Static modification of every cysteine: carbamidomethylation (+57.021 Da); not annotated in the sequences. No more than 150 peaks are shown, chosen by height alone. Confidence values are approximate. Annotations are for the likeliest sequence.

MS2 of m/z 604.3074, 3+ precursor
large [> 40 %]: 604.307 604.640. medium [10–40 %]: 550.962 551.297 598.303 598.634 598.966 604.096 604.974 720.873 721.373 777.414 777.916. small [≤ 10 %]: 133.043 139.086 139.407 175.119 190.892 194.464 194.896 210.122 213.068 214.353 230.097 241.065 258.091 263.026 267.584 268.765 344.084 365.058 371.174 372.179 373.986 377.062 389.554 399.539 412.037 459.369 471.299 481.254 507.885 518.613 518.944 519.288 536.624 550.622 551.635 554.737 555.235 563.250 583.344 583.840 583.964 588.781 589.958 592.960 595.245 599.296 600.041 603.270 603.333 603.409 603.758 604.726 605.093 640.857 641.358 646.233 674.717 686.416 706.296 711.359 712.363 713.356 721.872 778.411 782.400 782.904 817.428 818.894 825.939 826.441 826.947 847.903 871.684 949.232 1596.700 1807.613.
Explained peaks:
| m/z | ion |
|---|---|
| 133.043 | a1 |
| 175.119 | y1 |
| 230.097 | a2 |
| 258.091 | b2 |
| 371.174 | b3 |
| 372.179 | b3 isotope |
| 471.299 | y8++ |
| 518.613 | y13+++ |
| 518.944 | y13+++ isotope |
| 550.962 | y14+++ |
| 551.297 | y14+++ isotope |
| 551.635 | y14+++ 2nd isotope |
| 554.737 | b9-NH3++ |
| 555.235 | b9-NH3++ isotope |
| 563.250 | b9++ |
| 583.344 | y10++ |
| 583.840 | y10++ isotope |
| 598.303 | parent-H2O+++ |
| 598.634 | parent-NH3+++ |
| 598.966 | parent-NH3+++ isotope |
| 599.296 | parent-NH3+++ 2nd isotope |
| 604.307 | parent+++ |
| 604.640 | parent+++ isotope |
| 604.974 | parent+++ 2nd isotope |
| 640.857 | y11++ |
| 641.358 | y11++ isotope |
| 646.233 | b5 |
| 686.416 | y6 |
| 712.363 | y12-NH3++ |
| 720.873 | y12++ |
| 721.373 | y12++ isotope |
| 721.872 | y12++ 2nd isotope |
| 777.414 | y13++ |
| 777.916 | y13++ isotope |
| 778.411 | y13++ 2nd isotope |
| 817.428 | y14-NH3++ |
| 818.894 | b14++ |
| 825.939 | y14++ |
| 826.441 | y14++ isotope |
| 826.947 | y14++ 2nd isotope |
Candidates, best first:
1) CPICDSHVRPTTLVR: 99%
Molecular formula: C75H127N25O23S2
Precursor error: +1.4 ppm
Stretches of unproven order: S6-H7, V8-R9, P10-V14

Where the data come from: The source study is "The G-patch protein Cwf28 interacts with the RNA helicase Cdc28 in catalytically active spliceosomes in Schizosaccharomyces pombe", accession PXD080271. Sampled organism(s): Schizosaccharomyces pombe. Sample conditions: strain: h- cwf28-TAP::KanMX4; genotype: Cwf28 C-terminally TAP-tagged; material: tandem affinity purification eluate from cells; treatment: bait: Cwf28-TAP; medium: YE + 5S, 32 °C; extract: tandem affinity purification, tryptic digest. Digestion was done with trypsin. Instrument = LTQ Orbitrap Elite; fragmentation = HCD.